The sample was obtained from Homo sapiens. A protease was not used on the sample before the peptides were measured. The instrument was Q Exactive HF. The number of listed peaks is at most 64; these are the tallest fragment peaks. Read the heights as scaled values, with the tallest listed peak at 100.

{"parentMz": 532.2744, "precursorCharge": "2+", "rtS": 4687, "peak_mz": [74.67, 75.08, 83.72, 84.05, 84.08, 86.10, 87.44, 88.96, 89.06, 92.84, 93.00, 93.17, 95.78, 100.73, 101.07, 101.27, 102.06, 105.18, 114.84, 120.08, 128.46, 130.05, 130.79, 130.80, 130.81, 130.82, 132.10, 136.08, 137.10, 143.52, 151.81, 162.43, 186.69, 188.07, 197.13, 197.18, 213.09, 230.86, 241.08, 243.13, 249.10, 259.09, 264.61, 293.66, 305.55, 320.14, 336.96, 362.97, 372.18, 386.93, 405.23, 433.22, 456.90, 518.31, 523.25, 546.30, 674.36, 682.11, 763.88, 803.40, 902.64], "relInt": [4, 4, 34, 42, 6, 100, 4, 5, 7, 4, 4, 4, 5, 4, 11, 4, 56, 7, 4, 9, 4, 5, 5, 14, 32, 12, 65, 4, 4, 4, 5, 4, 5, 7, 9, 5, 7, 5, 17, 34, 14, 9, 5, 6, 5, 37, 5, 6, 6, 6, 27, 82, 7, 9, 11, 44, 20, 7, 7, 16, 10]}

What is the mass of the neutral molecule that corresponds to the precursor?
Evaluating 2 × (m/z − 1.00728) gives 1062.534 Da.

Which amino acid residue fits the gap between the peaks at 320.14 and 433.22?
The residue matching the gap of 113.08 is leucine or isoleucine (L/I), residue mass 113.08.

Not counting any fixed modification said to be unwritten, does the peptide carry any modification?
Yes, as follows: cyclisation to pyroglutamate on the N-terminus.

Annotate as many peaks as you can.
132.10 -> y1, 249.10 -> b2, 320.14 -> b3, 433.22 -> b4, 546.30 -> b5, 674.36 -> b6, 803.40 -> b7, 243.13 -> y2-H2O, 372.18 -> y3-H2O, 84.05 -> a1, 405.23 -> a4, 518.31 -> a5, 241.08 -> int EE-H2O, 259.09 -> int EE, 86.10 -> imm(L/I), 101.07 -> imm(Q), 102.06 -> imm(E)

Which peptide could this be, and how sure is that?
#1 [-17.0265]-QHALLQEEL, almost certain